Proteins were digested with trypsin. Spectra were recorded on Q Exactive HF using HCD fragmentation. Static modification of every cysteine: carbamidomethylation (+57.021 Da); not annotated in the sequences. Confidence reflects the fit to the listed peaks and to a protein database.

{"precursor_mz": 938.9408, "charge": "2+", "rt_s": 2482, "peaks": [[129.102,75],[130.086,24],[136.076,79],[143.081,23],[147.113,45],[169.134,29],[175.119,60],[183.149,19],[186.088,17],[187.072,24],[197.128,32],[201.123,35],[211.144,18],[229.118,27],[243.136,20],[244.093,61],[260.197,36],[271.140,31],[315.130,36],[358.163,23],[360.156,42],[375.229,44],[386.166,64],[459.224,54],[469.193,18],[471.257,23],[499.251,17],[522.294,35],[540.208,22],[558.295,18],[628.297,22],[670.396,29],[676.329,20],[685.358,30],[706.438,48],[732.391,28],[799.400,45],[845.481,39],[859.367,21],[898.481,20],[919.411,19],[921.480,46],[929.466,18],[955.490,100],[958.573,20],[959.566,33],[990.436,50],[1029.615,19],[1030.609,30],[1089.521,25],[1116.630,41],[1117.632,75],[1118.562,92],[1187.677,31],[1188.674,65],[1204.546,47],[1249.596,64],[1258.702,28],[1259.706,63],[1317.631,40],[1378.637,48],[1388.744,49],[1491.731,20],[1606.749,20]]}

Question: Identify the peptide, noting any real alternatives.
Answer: AAQDLEMYGVNYFDIK
Confidence in the match: very strong

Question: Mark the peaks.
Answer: y1-H2O 129.102, y1-NH3 130.086, Y immonium 136.076, b2 143.081, y1 147.113, y2 260.197, b3 271.140, AQD internal 315.130, DLE internal 358.163, y3 375.229, b4 386.166, a5 471.257, b5 499.251, y4 522.294, NYFD internal 540.208, b6 628.297, y5 685.358, y6 799.400, y8 955.490, y9 1118.562, y10 1249.596, y11 1378.637, y12 1491.731, y13 1606.749

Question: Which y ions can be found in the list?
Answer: y1, y2, y3, y4, y5, y6, y8, y9, y10, y11, y12 and y13.

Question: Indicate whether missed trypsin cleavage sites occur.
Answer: The peptide contains none.

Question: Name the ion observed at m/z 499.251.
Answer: m/z: 499.251 | Ion: b5 | Description: the first 5 residues (AAQDL), charge 1+